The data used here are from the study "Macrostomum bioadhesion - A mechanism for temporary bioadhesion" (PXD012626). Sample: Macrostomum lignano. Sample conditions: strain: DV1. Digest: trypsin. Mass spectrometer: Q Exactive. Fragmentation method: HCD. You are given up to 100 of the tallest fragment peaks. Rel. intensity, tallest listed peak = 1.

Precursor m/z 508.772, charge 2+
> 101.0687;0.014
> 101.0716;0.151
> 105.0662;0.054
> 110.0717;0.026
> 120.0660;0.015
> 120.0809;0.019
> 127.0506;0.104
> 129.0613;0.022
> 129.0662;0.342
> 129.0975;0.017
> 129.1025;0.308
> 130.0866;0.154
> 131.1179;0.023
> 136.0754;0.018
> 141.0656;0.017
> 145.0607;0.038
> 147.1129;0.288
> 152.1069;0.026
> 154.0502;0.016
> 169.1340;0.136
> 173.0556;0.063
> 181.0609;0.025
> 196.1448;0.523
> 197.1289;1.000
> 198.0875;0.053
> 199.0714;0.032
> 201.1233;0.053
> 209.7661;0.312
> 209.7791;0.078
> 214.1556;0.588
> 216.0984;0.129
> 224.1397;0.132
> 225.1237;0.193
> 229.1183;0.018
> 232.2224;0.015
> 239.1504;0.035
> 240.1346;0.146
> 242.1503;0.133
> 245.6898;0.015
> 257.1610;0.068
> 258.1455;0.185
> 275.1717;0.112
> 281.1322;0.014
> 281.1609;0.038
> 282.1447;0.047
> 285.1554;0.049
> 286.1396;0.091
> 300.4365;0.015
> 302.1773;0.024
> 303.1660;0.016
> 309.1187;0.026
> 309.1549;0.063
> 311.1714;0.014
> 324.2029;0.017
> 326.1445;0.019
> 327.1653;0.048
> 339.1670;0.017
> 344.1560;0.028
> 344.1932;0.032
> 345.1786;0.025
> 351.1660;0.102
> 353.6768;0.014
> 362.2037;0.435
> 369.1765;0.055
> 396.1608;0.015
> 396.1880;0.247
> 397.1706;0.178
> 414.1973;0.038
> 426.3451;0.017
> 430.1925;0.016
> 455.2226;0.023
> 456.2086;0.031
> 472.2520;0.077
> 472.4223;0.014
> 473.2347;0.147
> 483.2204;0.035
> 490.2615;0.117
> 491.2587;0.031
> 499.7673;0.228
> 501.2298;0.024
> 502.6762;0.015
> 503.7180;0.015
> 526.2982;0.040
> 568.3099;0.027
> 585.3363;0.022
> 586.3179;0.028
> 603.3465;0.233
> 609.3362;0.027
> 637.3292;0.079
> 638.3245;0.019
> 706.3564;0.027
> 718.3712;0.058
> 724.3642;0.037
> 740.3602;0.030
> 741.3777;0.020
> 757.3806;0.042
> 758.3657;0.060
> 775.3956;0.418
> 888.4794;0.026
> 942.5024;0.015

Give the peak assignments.
ion	m/z
y(1) +K	147.11
y(2) +Q	275.17
y(3) +S	362.20
y(4) +Q	490.26
y(5) +L	603.35
y(5)++	302.18
y(6) +D	718.37
y(7) +G	775.40
y(8) +I	888.48
b(2) +QI	242.15
b(4) +GD	414.20
y(1)-H2O	129.10
y(1)-NH3	130.09
y(2)-H2O	257.16
y(2)-NH3	258.15
y(3)-H2O	344.19
y(3)-NH3	345.18
y(4)-H2O	472.25
y(4)-NH3	473.23
y(5)-H2O	585.34
y(5)-NH3	586.32
y(7)-H2O	757.38
y(7)-NH3	758.37
b(2)-H2O	224.14
b(2)-NH3	225.12
b(3)-H2O	281.16
b(3)-NH3	282.14
b(4)-H2O	396.19
b(4)-NH3	397.17
b(6)-H2O	637.33
b(7)-H2O	724.36
a(1)	101.07
a(2)	214.16
p-H2O++	499.77
int. GD-CO	145.06
int. GD	173.06
int. QS-H2O	198.09
int. DL-CO	201.12
int. QS	216.10
int. DL	229.12
int. IGD	286.14
int. QSQ-H2O	326.14
int. QSQ	344.16

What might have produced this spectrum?
QIGDLQSQK
Estimated confidence: 99%

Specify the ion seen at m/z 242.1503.
You are looking at b(2) at m/z 242.1503, which corresponds to the first 2 residues (QI), charge 1+.